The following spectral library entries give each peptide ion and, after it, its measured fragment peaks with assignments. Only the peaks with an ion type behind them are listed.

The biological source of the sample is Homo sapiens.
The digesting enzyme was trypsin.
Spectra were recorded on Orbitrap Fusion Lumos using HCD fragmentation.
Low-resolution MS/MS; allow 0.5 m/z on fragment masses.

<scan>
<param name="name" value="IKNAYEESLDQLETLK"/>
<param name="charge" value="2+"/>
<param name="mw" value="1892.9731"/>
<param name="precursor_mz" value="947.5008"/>
<productMz>242.14 260.09 356.17 361.24 427.27 472.29 490.26 590.19 603.22 731.40 817.79 846.51 890.78 959.52 1046.59 1047.51 1175.65 1176.64 1286.63 1304.63 1305.66 1467.74 1468.73 1538.73 1539.81 1652.76 1653.82</productMz>
<intensity>64 27 26 31 21 17 30 22 33 36 22 34 32 22 60 39 51 19 22 68 27 56 34 53 23 100 43</intensity>
<annotation>"b2" "y2" "b3" "y3" "b4" "y4-H2O" "y4" "b5" "y5" "y6" "b14++ or y14-H2O++" "y7" "y15++" "y8" "y9" "y9 iso1" "y10" "y10 iso1" "y11-H2O" "y11" "y11 iso1" "y12" "y12 iso1" "y13" "y13 iso1" "y14" "y14 iso1"</annotation>
</scan>
Certainty: 90%